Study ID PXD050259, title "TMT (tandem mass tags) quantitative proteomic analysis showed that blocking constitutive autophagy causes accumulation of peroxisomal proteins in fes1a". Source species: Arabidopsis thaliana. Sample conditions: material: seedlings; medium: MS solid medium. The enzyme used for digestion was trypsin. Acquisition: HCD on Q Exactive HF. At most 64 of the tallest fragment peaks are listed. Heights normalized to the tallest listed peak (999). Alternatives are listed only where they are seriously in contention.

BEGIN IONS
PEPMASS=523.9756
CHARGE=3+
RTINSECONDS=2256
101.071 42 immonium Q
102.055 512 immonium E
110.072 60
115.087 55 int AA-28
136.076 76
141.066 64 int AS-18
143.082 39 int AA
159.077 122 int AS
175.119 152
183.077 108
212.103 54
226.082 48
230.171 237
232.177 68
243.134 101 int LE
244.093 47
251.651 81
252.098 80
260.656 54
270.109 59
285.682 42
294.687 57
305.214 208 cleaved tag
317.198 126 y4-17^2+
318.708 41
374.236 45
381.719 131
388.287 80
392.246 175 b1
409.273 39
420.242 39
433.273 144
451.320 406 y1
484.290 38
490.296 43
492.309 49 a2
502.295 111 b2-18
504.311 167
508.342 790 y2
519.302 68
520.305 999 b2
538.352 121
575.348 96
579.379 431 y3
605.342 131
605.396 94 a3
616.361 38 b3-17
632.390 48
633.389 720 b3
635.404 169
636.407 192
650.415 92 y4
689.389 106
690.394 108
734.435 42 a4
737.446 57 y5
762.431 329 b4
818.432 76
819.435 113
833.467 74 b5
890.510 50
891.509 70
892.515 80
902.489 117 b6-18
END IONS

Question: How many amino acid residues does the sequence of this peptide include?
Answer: 10 residues.

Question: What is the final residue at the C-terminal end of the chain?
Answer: K (lysine).

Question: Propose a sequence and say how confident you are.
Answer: [TMTpro]-SQLEASAAGK[TMTpro]
Posterior probability: 0.99
Likely co-fragmented peptide: [TMTpro]-QAANEIPSK[TMTpro]/3 at m/z 522.64, with b2 504.31, y2 538.35, b3 575.35, y3 635.40, b4 689.39, b5 818.43